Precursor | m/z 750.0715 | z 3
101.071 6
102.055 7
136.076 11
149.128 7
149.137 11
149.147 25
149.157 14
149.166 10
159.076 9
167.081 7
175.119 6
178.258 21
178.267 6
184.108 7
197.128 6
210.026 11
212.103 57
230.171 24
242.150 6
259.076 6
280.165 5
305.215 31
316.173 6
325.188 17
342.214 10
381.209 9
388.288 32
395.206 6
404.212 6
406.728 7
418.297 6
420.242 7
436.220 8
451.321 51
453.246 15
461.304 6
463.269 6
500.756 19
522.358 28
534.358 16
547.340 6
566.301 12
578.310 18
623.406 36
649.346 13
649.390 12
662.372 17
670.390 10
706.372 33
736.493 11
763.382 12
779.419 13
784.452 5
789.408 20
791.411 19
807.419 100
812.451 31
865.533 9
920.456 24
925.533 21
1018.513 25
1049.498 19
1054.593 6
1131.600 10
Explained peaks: 451.321 = y1 +K[TMTpro], 420.242 = b1 +[TMTpro]-D, 578.310 = b3 +GT, 649.346 = b4 +A, 706.372 = b5 +G, 807.419 = b6 +T, 1018.513 = b8 +PN, 1131.600 = b9 +L, 534.358 = y2-64, 812.451 = y4-64, 925.533 = y5-64, 791.411 = y11-18^2, 789.408 = b6-18, 779.419 = a6, 325.188 = int(PNL), 453.246 = int(PNLQ), 101.071 = immonium Q, 136.076 = immonium Y, 305.215 = tag ion
Plausible peptides: {"[TMTpro]-DGTAGTPNLQLYDM[Oxidation]K[TMTpro]": 0.90}
Molecular formula: C85[13C]14H160N20[15N]4O32S; Theoretical neutral mass: 2247.1702 Da; Share of listed intensity explained: 44%; Backbone bonds with an ion: 8 of 14; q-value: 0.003; From protein: Eukaryotic translation initiation factor 2A (Eif2a, Q8BJW6); Residues: 101-115; Protein's organism: Mus musculus; Observed mass: 2247.193 Da

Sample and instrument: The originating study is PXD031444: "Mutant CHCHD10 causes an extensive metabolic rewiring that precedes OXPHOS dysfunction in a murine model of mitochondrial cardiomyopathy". Organism of origin: Mus musculus. Recorded for this sample: material: heart. The digestion used trypsin. Run on Orbitrap Fusion Lumos, fragmented with HCD.